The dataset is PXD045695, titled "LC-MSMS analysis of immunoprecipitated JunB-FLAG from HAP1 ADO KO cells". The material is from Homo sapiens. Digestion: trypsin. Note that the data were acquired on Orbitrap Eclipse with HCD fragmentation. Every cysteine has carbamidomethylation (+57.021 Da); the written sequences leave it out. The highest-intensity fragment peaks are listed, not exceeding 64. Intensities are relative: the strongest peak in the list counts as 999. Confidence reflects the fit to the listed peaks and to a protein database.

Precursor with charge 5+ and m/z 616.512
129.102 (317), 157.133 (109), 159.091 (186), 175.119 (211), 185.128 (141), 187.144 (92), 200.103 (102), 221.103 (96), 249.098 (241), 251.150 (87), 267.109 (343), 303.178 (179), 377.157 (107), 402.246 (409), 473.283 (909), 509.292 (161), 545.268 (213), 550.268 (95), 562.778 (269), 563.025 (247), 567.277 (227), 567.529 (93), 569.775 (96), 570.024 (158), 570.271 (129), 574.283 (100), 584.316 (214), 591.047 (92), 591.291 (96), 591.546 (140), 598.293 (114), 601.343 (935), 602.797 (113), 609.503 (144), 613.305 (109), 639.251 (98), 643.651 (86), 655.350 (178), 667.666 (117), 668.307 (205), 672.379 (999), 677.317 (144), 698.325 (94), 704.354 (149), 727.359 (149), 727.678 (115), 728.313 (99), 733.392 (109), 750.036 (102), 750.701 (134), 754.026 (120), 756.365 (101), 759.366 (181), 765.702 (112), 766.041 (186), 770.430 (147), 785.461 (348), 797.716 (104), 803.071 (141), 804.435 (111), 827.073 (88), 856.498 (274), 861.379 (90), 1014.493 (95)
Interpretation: EHGAFDAVKCTHWAEGGKGALALAQAVQR
Est. probability: 90%
Lower-ranked matches: none
Explained intensity: 54%
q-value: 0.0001
Protein: C-1-tetrahydrofolate synthase, cytoplasmic (MTHFD1, P11586)
Location: 776-804
Organism: Homo sapiens
Observed mass: 3077.524 Da
Order taken from the database: E1-H2, G3-C10, T11-W13, A14-L21
Interpreted peaks: internal AL-CO = 157.133 | W immonium = 159.091 | y1 = 175.119 | internal AL = 185.128 | internal AQ = 200.103 | b2-H2O = 249.098 | b2 = 267.109 | y2 = 303.178 | b4-H2O = 377.157 | y3 = 402.246 | y4 = 473.283 | y5-NH3 = 584.316 | y5 = 601.343 | b6-H2O = 639.251 | y19+++ = 655.350 | b12-H2O++ = 668.307 | y6 = 672.379 | y16++ = 770.430 | y7 = 785.461 | b23+++ = 803.071 | y8 = 856.498 | b15-H2O++ = 861.379